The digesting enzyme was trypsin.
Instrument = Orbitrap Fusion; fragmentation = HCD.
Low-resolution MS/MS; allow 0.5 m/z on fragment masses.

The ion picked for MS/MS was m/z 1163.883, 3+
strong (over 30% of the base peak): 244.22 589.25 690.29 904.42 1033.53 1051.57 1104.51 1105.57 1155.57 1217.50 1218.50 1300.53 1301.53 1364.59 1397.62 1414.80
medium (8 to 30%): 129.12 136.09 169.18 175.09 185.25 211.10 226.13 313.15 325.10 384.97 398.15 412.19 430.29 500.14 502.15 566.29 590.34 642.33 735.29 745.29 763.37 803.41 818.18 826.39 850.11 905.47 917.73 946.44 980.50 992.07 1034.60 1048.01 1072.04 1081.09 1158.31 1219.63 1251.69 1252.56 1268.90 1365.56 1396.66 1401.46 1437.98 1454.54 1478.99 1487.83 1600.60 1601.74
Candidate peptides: {"GGGDETFVQGRYEGFGPNGSM(ox)IIAETLTSNVNR": "probable, 90%"}
Mods: oxidation on M21
Chemical formula: C148H229N43O53S
Monoisotopic mass: 3488.6267 Da
Explained intensity: 51%
Bond coverage: 14 of 32
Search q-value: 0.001
Annotated peaks:
136.09 imm(Y)
175.09 y1+
398.15 b5-H2O+
502.15 y4+
589.25 y5+
590.34 y5+ iso1
690.29 y6+
735.29 a8+
745.29 b8-H2O+
763.37 b8+
803.41 y7+
904.42 y8+
905.47 y8+ iso1
992.07 y27+++
1033.53 y9+
1034.60 y9+ iso1
1048.01 y20++
1104.51 y10+
1105.57 y10+ iso1
1217.50 y11+
1218.50 y11+ iso1
1300.53 y24++
1364.59 y25++
1396.66 b13+
1600.60 b15+
1601.74 b15+ iso1